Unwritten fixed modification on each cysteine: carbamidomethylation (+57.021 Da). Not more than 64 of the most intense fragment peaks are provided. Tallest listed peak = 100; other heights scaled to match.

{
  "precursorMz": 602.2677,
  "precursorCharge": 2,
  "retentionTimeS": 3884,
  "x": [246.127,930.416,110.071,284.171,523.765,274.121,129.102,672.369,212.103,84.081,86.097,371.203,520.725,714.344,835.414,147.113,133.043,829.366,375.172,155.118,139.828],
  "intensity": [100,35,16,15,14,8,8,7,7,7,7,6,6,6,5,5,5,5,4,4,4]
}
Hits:
#1 CITDEVDSHK (very strong)
Modifications: only the fixed ones
Theoretical neutral mass: 1202.5238 Da
Matched intensity: 83%
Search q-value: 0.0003
Residues whose order the peaks leave open: C1-I2, E5-D7
Annotation:
* 246.127 = a2
* 930.416 = y8
* 110.071 = imm(H)
* 284.171 = y2
* 274.121 = b2
* 129.102 = y1-H2O
* 84.081 = imm(K-NH3)
* 86.097 = imm(L/I)
* 371.203 = y3
* 714.344 = y6
* 147.113 = y1
* 133.043 = a1
* 829.366 = y7
* 375.172 = b3

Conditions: Sample source (organism): Caenorhabditis elegans. Experimental condition: material: whole animals, neuronal proteins labelled by TurboID; genotype: pkc-1(nj3) loss of function; pan-neuronal TurboID; time: young adult; extract: streptavidin-enriched proteins, total peptides. The proteins had been digested by trypsin. Run on Q Exactive HF, fragmented with HCD.